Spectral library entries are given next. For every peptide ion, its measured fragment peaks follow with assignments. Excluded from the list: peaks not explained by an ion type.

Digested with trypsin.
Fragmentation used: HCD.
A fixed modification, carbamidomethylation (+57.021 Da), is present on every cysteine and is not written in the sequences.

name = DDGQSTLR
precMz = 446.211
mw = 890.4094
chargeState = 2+
peak_mz;height %;Annotation
101.071;6;immonium Q
145.061;5;int. DG-CO
158.092;5;y1-NH3
171.076;2;int. ST-H2O
173.056;7;int. DG
175.119;34;y1
186.087;4;int. GQ
189.086;2;int. ST
203.066;2;a2
213.050;11;b2-H2O
231.061;19;b2
260.087;3;a3
270.072;9;b3-H2O
271.176;7;y2-NH3
288.082;5;b3
288.203;17;y2
293.668;8;y5-H2O²⁺
301.114;3;int. DGQ
302.674;2;y5²⁺
372.224;3;y3-NH3
380.184;4;y7-NH3²⁺
389.250;28;y3
398.130;3;b4-H2O
458.272;5;y4-H2O
459.256;3;y4-NH3
476.283;100;y4
586.331;6;y5-H2O
587.314;21;y5-NH3
604.341;39;y5
643.352;2;y6-H2O
644.335;16;y6-NH3
661.362;53;y6
758.379;3;y7-H2O
759.364;2;y7-NH3
776.389;6;y7
$$$$
Conf.: high

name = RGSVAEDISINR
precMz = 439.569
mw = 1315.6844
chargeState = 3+
peak_mz;height %;Annotation
102.055;9;immonium E
112.087;2;immonium R-NH3
157.108;2;y1-H2O
158.092;2;y1-NH3
173.092;1;int. AE-CO
173.128;9;int. IS-CO
175.119;15;y1
183.113;1;int. IS-H2O
201.087;4;int. AE
201.123;14;int. IS
227.066;5;int. ED-H2O
229.118;1;int. DI
236.137;1;b5²⁺
245.076;3;int. ED
272.135;13;y2-NH3
289.161;12;y2
298.139;1;int. DIS-H2O
301.161;4;b3
315.165;1;int. SIN
316.114;3;int. AED
316.150;1;int. DIS
372.235;12;a4
385.219;2;y3-NH3
400.230;27;b4
402.245;20;y3
443.272;13;a5
454.240;2;b5-NH3
471.267;38;b5
472.251;4;y4-NH3
489.277;100;y4
572.314;8;a6
583.282;1;b6-NH3
584.351;1;y5-H2O
600.309;20;b6
602.361;17;y5
697.325;4;b7-H2O
698.307;4;b7-NH3
699.378;2;y6-H2O
715.337;91;b7
717.388;14;y6
828.420;4;b8
846.431;4;y7
897.443;2;b9-H2O
915.453;1;b9
$$$$
Conf.: high